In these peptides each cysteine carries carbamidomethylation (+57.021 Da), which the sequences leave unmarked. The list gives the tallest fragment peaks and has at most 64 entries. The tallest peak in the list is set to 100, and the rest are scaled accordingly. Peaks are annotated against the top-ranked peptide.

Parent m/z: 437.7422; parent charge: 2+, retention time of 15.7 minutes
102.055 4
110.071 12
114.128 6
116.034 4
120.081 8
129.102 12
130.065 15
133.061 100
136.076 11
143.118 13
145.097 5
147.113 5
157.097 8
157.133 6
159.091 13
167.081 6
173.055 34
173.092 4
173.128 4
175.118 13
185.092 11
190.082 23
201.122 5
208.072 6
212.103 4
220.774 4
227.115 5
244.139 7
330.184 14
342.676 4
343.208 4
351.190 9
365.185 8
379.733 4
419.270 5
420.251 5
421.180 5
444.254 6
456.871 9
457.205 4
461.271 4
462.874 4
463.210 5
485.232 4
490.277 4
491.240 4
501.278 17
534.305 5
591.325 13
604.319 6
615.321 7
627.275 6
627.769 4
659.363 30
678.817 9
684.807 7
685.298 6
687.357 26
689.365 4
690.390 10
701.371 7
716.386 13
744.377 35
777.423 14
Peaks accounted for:
136.076: imm Y
157.097: a2
167.081: b2-H2O
175.118: y1
185.092: b2
534.305: y4
591.325: y5
690.390: y6
777.423: y7
Proposed peptides: {"PSVGPVYR": "very likely, 90%"}
Modifications: none | Elemental formula: C40H63N11O11 | Calculated mass: 873.4709 Da | Mass error: -1.1 ppm | Explained intensity: 14% | Bonds covered: 5 of 7 | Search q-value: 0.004

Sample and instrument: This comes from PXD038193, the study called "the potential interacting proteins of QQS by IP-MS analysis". organism=Arabidopsis thaliana. The sample: material: anthers; time: flower stage 12-15; genotype: wild type; extract: anti-GFP immunoprecipitation. Digestion of the proteins employed trypsin. The peptide ions were fragmented by HCD; the mass spectrometer was LTQ.